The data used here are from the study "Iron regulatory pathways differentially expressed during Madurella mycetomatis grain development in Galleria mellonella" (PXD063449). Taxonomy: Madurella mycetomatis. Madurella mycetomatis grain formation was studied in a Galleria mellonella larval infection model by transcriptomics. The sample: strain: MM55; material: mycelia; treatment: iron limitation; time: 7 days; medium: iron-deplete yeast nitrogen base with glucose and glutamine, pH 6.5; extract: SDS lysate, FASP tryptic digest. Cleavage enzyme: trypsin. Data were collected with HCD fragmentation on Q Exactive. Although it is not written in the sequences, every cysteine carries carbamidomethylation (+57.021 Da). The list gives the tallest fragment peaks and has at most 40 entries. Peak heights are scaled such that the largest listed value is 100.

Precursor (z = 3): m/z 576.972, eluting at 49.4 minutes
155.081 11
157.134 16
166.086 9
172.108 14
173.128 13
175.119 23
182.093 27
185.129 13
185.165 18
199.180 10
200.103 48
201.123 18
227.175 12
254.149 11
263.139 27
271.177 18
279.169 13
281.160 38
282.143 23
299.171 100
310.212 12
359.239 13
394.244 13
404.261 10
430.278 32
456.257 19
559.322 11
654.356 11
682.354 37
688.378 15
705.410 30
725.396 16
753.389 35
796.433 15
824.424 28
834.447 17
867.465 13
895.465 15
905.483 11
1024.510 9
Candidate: ALRDPEAAAEQFAALR (firm, 99%)
Modified residues: none
Elemental formula: C75H121N23O24
Theoretical neutral mass: 1727.8955 Da
Bonds covered: 10 of 15
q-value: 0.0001
Species: Madurella mycetomatis
Measured neutral mass: 1727.894 Da
Marked peaks:
| m/z | ion |
|---|---|
| 157.13 | a(2) |
| 175.12 | y(1) |
| 185.13 | b(2) |
| 271.18 | y(2)-NH3 |
| 359.24 | y(3) |
| 430.28 | y(4) |
| 456.26 | b(4) |
| 654.36 | a(6) |
| 682.35 | b(6) |
| 688.38 | y(6)-NH3 |
| 705.41 | y(6) |
| 725.40 | a(7) |
| 753.39 | b(7) |
| 796.43 | a(8) |
| 824.42 | b(8) |
| 834.45 | y(7) |
| 867.47 | a(9) |
| 895.47 | b(9) |
| 905.48 | y(8) |
| 1024.51 | b(10) |